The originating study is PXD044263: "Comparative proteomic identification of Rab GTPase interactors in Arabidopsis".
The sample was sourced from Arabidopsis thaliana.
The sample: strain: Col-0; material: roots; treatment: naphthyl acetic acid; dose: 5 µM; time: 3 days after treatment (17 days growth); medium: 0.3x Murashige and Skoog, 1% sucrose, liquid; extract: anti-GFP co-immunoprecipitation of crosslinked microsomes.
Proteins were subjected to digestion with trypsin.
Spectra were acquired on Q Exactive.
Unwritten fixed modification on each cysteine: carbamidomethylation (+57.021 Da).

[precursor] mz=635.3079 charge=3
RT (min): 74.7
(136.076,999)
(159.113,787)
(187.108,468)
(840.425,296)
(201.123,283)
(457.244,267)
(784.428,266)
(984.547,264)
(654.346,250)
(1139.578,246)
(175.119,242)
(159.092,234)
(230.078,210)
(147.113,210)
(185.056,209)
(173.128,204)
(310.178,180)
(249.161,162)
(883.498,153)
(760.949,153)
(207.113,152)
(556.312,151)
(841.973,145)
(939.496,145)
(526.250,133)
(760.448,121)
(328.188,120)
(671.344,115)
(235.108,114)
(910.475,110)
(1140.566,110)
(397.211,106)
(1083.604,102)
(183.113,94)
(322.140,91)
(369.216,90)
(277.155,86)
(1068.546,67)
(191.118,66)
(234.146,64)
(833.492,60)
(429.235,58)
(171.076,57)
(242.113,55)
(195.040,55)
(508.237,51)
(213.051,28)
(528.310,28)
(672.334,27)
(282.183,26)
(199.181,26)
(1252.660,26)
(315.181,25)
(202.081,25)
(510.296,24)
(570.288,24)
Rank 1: DNTSAYLAEVWKEYSK, 99%
PTMs: none
Calculated monoisotopic mass: 1902.9000 Da
Explained intensity: 36%
Precursor neutral mass: 1902.902 Da
Labelled peaks: [(147.11, "y1"), (234.15, "y2"), (397.21, "y3"), (526.25, "y4"), (654.35, "y5"), (840.43, "y6"), (939.50, "y7"), (1068.55, "y8"), (1139.58, "y9"), (570.29, "y9²⁺"), (1252.66, "y10"), (230.08, "b2"), (508.24, "y4-H2O"), (213.05, "b2-NH3"), (202.08, "a2"), (322.14, "int(SAY)"), (136.08, "immonium Y"), (159.09, "immonium W")]